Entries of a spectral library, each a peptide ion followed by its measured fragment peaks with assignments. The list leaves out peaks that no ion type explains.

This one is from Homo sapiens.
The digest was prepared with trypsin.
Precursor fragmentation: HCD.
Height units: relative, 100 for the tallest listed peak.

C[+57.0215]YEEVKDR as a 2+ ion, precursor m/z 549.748
102.056 11 E immonium
112.087 5 R-NH3 immonium
133.043 24 a1
136.076 15 Y immonium
158.093 5 y1-NH3
175.119 46 y1
259.095 4 internal EE
290.147 10 y2
296.107 100 a2
324.102 18 b2
379.198 6 y6-H2O^2
418.245 17 y3
453.146 15 b3
469.736 8 y7^2
517.311 30 y4
540.746 6 prec-H2O^2
541.232 6 prec-NH3^2
582.191 5 b4
628.344 5 y5-H2O
646.354 38 y5
757.388 16 y6-H2O
775.397 82 y6
938.462 19 y7
Probability correct: 99%